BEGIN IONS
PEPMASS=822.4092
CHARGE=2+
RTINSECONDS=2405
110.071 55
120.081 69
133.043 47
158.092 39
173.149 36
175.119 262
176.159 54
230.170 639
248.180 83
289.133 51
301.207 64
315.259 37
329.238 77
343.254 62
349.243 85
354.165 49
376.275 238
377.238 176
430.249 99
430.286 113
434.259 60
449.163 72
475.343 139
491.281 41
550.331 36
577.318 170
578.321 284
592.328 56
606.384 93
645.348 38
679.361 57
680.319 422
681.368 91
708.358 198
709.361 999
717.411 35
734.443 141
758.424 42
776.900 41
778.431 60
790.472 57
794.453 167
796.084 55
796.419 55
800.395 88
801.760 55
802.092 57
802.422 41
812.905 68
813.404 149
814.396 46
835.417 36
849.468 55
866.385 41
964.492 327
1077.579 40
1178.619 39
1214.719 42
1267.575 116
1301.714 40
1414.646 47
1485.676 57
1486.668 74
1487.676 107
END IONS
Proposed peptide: [TMT6plex]-FGGTSVADLTC[Carbamidomethyl]MR
How sure: 0.99
Mods: a TMT 6/10/11-plex tag on the N-terminus and carbamidomethylation on C11 | Calculated mass: 1642.8010 Da | Precursor mass error: +1.7 ppm | Backbone bonds with an ion: 11 of 12 | Observed mass: 1642.804 Da
Matched peaks: 120.081 (F immonium) | 133.043 (C(cam) immonium) | 158.092 (y1-NH3) | 175.119 (y1) | 230.170 (whole tag) | 289.133 (y2-NH3) | 349.243 (a1) | 377.238 (b1) | 434.259 (b2) | 449.163 (y3-NH3) | 491.281 (b3) | 592.328 (b4) | 679.361 (b5) | 680.319 (y5) | 778.431 (b6) | 813.404 (p-H2O++) | 849.468 (b7) | 866.385 (y7) | 964.492 (b8) | 1077.579 (b9) | 1178.619 (b10) | 1267.575 (y12)

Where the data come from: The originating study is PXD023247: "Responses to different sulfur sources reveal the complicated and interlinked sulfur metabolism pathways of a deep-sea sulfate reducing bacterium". Derived from Oceanidesulfovibrio marinus. Conditions of this sample: run type: fraction series; strain: CS1; material: cells. Proteolysis was carried out with trypsin. Fragmentation was carried out by HCD, with Q Exactive Plus as the instrument.